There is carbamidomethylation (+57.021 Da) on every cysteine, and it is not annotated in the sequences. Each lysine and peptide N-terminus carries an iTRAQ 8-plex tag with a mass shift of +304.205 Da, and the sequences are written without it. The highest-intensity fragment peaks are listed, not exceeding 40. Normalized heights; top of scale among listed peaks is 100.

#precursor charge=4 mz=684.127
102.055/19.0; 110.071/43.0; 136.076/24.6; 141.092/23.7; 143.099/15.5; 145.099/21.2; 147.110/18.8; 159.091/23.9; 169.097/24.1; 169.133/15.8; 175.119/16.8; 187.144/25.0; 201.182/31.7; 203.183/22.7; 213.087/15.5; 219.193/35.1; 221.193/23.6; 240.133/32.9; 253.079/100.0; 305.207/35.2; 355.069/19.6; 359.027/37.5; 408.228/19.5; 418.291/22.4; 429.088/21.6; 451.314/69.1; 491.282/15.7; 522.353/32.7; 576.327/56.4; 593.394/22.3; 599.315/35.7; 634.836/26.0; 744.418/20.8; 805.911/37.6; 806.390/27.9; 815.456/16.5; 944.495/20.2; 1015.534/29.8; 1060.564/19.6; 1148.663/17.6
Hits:
1. WVQDNIHALGGDPDKVTIF (long shot, 30%)
Observed mass: 2732.479 Da
Peak identities: 110.071 = imm(H); 159.091 = imm(W); 599.315 = b7²⁺; 634.836 = b8²⁺; 805.911 = b12²⁺; 1060.564 = b6

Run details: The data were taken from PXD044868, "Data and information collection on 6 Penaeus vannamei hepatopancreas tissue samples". Sample from Penaeus vannamei. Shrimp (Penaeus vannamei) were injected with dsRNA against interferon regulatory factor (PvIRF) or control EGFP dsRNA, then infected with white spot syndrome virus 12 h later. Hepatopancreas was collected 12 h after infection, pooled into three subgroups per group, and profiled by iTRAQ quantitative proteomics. Sample details: material: hepatopancreas; treatment: white spot syndrome virus infection; time: 12 h post infection. The protease used was trypsin. MS/MS acquired on Q Exactive HF.